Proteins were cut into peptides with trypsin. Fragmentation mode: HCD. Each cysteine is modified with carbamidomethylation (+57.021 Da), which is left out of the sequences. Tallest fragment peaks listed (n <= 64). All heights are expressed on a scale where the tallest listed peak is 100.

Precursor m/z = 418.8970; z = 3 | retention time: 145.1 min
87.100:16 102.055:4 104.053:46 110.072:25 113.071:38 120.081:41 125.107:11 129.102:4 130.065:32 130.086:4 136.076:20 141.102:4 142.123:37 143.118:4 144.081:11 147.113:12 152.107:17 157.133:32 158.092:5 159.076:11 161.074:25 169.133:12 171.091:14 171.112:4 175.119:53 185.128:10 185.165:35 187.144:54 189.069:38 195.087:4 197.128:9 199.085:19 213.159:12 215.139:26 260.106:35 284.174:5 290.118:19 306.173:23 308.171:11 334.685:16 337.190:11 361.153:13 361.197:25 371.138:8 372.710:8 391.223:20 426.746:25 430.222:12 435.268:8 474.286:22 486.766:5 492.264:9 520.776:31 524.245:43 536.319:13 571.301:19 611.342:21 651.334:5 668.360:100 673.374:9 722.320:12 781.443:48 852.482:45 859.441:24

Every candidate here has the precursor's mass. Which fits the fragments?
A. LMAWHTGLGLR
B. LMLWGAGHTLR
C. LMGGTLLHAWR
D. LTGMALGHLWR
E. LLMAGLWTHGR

D.

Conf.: 0.99
What each peak is: 104.053 = imm M, 110.072 = imm H, 143.118 = internal LG-CO, 157.133 = internal AL-CO, 158.092 = y1-NH3, 159.076 = internal TG, 161.074 = internal GM-CO, 171.112 = internal LG, 175.119 = y1, 185.128 = internal AL, 187.144 = a2, 189.069 = internal GM, 195.087 = internal GH, 197.128 = b2-H2O, 215.139 = b2, 260.106 = internal GMA, 290.118 = internal TGM, 306.173 = y4++, 308.171 = internal LGH, 334.685 = y5++, 361.153 = internal TGMA, 361.197 = y2, 391.223 = y6++, 426.746 = y7++, 474.286 = y3, 492.264 = y8++, 520.776 = y9++, 571.301 = y10++, 611.342 = y4, 651.334 = y5-NH3, 668.360 = y5, 781.443 = y6, 852.482 = y7